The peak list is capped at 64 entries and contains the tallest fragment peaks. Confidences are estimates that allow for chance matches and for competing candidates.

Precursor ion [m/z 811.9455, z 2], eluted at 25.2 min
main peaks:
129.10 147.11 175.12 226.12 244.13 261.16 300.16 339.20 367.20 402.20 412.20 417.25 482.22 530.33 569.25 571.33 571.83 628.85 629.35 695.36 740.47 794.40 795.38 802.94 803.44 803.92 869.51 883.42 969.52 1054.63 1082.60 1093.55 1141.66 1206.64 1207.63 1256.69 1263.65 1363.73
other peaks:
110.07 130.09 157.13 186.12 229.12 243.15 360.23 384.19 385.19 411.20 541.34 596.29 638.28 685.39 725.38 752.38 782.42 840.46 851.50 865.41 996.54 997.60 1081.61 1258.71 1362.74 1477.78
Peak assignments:
y1-H2O: 129.10
y1-NH3: 130.09
y1: 147.11
int. GK: 186.12
a3: 226.12
int. ID: 229.12
y2-H2O: 243.15
y2-NH3: 244.13
y2: 261.16
int. AID: 300.16
a4: 339.20
y3: 360.23
b4: 367.20
int. SGKE: 402.20
y4: 417.25
b5: 482.22
y5: 530.33
b6: 569.25
y11²⁺: 571.33
y11²⁺ isotope: 571.83
y12²⁺: 628.85
y12²⁺ isotope: 629.35
y13²⁺: 685.39
y7: 740.47
precursor-H2O²⁺: 802.94
precursor-NH3²⁺: 803.44
y8-H2O: 851.50
b9-H2O: 865.41
y8: 869.51
b9: 883.42
y9: 997.60
y10: 1054.63
b11: 1093.55
y11: 1141.66
b12: 1206.64
y12: 1256.69
b13: 1263.65
b14: 1362.74
What it could be:
  (pyro)-QAAIDSGKEPIIGVNK	secure
Elemental formula: C71H119N19O24; Backbone bonds with an ion: 12 of 15; Source protein: methylmalonyl-CoA mutase (Amuc_1983, B2UNS8); Taxon: Akkermansia muciniphila; Observed mass: 1621.876 Da

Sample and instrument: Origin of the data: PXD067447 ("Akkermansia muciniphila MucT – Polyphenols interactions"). Species of origin: Akkermansia muciniphila ATCC BAA-835. Sample conditions: strain: MucT (ATCC BAA-835); material: cells; medium: basal medium; treatment: vehicle control; time: 12 h. The protease used was trypsin. The measurements used Orbitrap Exploris 480 as the mass spectrometer and HCD for fragmentation.